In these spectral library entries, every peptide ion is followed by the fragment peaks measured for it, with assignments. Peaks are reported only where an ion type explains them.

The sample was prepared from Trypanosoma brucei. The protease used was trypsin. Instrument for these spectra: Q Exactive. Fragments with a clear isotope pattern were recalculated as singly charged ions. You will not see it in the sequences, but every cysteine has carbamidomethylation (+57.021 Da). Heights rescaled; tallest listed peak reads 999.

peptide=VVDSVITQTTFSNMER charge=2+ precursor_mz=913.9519
120.081;109 "imm F"
171.150;278 "a2"
175.119;251 "y1"
185.165;41 "internal VI-CO"
187.109;67 "internal SV"
199.144;262 "b2"
203.066;46 "internal DS"
213.159;64 "internal VI"
230.114;42 "internal TQ"
284.124;245 "internal VDS-H2O"
302.135;176 "internal VDS"
304.162;69 "y2"
314.172;145 "b3"
373.207;46 "a4"
383.193;548 "b4-H2O"
401.204;342 "b4"
415.221;91 "internal DSVI"
472.278;119 "a5"
482.261;298 "b5-H2O"
500.273;168 "b5"
549.246;48 "y4"
636.278;182 "y5"
783.345;203 "y6"
884.394;322 "y7"
985.443;484 "y8"
1096.475;70 "y9-NH3"
1113.491;330 "y9"
1214.550;999 "y10"
1327.629;791 "y11"
Confidence: almost certain

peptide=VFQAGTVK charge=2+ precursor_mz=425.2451
101.072;127 "imm Q"
120.081;999 "imm F"
129.103;314 "y1-H2O"
130.087;159 "y1-NH3"
131.082;36 "internal GT-CO"
147.113;253 "y1"
159.077;43 "internal GT"
212.104;40 "internal AGT-H2O"
219.149;563 "a2"
230.114;199 "internal AGT"
246.181;66 "y2"
247.144;75 "b2"
276.132;69 "internal FQ"
386.242;40 "y4-H2O"
404.252;105 "y4"
475.288;326 "y5"
585.337;103 "y6-H2O"
586.322;374 "y6-NH3"
603.348;399 "y6"
750.415;440 "y7"
Confidence: almost certain

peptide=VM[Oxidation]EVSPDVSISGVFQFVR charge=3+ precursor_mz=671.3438
101.072;81 "imm Q"
102.056;59 "imm E"
104.053;61 "imm M"
120.081;280 "imm F"
173.129;619 "internal SI-CO"
175.119;324 "y1"
183.113;58 "b2-CH4SO"
187.108;40 "internal VS"
201.124;312 "internal SI"
213.086;66 "internal PD"
229.119;42 "internal EV"
247.112;129 "b2"
376.155;118 "b3"
421.257;57 "y3"
475.224;108 "b4"
549.314;131 "y4"
562.253;53 "b5"
696.385;348 "y5"
774.338;175 "b7"
795.455;48 "y6"
852.478;586 "y7"
922.481;45 "y8-NH3"
939.505;999 "y8"
942.419;173 "b9-H2O"
Confidence: almost certain

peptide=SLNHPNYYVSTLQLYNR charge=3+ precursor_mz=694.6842
101.071;96 "imm Q"
110.072;216 "imm H"
136.076;999 "imm Y"
173.128;75 "a2"
175.119;221 "y1"
201.123;77 "b2"
228.134;106 "internal LN"
242.150;93 "internal LQ"
272.136;44 "y2-NH3"
289.161;72 "y2"
452.226;498 "b4"
565.311;386 "y4"
663.319;64 "b6"
676.340;120 "y5-NH3"
806.460;190 "y6"
826.383;403 "b7"
961.451;179 "a8"
989.444;342 "b8"
994.538;231 "y8"
1088.507;210 "b9"
Confidence: almost certain

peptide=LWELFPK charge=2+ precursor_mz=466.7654
102.056;32 "imm E"
120.081;999 "imm F"
129.103;224 "y1-H2O"
130.086;99 "y1-NH3"
147.113;167 "y1"
159.092;182 "imm W"
215.139;64 "internal EL-CO"
226.155;113 "y2-H2O"
243.134;98 "internal EL"
244.166;676 "y2"
272.176;271 "a2"
300.170;124 "b2"
316.129;81 "internal WE"
391.235;132 "y3"
429.215;107 "b3"
504.317;59 "y4"
615.351;85 "y5-H2O"
633.362;379 "y5"
802.411;39 "y6-NH3"
819.439;175 "y6"
Confidence: almost certain

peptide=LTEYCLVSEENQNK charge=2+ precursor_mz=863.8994
133.043;127 "imm C(cam)"
136.076;163 "imm Y"
197.129;365 "b2-H2O"
215.139;147 "b2"
261.156;139 "y2"
326.172;365 "b3-H2O"
503.256;169 "y4"
632.299;132 "y5"
848.376;999 "y7"
947.442;706 "y8"
1060.521;365 "y9"
1220.551;340 "y10"
Confidence: almost certain